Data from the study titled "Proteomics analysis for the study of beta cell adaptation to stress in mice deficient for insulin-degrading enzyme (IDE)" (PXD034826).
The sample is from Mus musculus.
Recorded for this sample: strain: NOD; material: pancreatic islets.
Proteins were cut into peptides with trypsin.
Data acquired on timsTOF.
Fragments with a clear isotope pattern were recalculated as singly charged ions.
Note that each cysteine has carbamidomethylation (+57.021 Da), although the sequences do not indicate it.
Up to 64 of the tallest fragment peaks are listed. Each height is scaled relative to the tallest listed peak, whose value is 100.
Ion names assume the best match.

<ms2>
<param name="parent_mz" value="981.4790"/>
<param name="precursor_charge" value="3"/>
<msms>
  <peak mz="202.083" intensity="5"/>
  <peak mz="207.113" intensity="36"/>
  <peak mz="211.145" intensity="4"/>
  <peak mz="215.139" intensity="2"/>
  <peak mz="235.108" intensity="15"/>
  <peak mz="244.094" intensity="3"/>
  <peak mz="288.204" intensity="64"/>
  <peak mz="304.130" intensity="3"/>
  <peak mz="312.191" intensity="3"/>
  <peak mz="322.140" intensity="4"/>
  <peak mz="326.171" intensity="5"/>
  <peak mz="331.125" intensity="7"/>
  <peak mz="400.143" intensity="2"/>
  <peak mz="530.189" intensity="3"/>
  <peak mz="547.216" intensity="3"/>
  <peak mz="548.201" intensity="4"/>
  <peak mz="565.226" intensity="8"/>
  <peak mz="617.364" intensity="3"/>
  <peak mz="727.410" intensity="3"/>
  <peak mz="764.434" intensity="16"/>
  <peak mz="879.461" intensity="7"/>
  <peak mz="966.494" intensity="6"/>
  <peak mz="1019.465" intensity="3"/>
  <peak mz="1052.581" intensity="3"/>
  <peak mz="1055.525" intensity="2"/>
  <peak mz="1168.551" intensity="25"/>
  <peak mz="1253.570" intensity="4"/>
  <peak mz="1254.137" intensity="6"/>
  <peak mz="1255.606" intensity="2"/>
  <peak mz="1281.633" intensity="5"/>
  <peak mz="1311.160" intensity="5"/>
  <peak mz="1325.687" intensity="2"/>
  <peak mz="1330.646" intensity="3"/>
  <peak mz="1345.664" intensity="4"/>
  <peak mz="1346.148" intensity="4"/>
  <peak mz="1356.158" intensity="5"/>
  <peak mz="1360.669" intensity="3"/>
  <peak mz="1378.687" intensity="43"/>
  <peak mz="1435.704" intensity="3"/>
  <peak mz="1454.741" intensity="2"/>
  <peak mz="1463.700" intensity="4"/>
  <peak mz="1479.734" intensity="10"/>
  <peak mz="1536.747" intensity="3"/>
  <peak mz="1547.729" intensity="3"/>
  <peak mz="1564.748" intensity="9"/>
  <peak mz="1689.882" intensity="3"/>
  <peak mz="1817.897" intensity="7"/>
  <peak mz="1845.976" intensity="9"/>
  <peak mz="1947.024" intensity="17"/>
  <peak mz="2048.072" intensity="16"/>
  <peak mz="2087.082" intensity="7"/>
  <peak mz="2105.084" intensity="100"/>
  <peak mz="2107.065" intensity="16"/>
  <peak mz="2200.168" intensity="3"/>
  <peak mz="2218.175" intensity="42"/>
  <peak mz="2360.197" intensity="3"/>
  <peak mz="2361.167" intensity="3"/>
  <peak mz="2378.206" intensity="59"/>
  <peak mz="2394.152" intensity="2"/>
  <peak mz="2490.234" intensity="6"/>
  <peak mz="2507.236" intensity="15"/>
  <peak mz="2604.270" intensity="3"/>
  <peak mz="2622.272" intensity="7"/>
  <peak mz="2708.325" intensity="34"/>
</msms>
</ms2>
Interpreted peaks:
- 288.204: y2+ +IR
- 617.364: y5+ +TLD
- 764.434: y6+ +F
- 879.461: y7+ +D
- 966.494: y8+ +S
- 1168.551: y10+ +DS
- 1281.633: y11+ +I
- 1378.687: y12+ +P
- 1479.734: y13+ +T
- 1689.882: y15+ +PI
- 1845.976: y16+ +R
- 1947.024: y17+ +T
- 2048.072: y18+ +T
- 2105.084: y19+ +G
- 2218.175: y20+ +L
- 2378.206: y21+ +C
- 2507.236: y22+ +E
- 1254.137: y22++
- 1311.160: y23++ +N
- 2708.325: y24+ +S
- 235.108: b2+ +SF
- 322.140: b3+ +S
- 565.226: b5+ +NE
- 1253.570: b11+
- 1463.700: b13+ +PI
- 1564.748: b14+ +T
- 1360.669: y12-H2O+
- 2087.082: y19-H2O+
- 2200.168: y20-H2O+
- 2360.197: y21-H2O+
- 2361.167: y21-NH3+
- 2490.234: y22-NH3+
- 2604.270: y23-NH3+
- 1345.664: y24-H2O++
- 1346.148: y24-NH3++
- 304.130: b3-H2O+
- 547.216: b5-H2O+
- 548.201: b5-NH3+
- 1547.729: b14-NH3+
- 207.113: a2+
- 1435.704: a13+
- 1536.747: a14+
- 202.083: int(SN)
- 211.145: int(PI)
- 215.139: int(IT)
- 244.094: int(NE)
- 312.191: int(PIT)
- 326.171: int(PID)
- 331.125: int(SNE)
Rank 1: SFSNECLGTTRPITPIDSSDFTLDIR
Estimated probability: 0.99
Chemical formula: C126H200N34O45S; Calculated mass: 2941.4128 Da; Mass error: +0.8 ppm; Explained intensity: 91%; Bond coverage: 19 of 25; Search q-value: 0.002; Species: Mus musculus; Observed mass: 2941.415 Da; Residues whose order the peaks leave open: S1-F2, P12-I13, D17-S18, T22-D24, I25-R26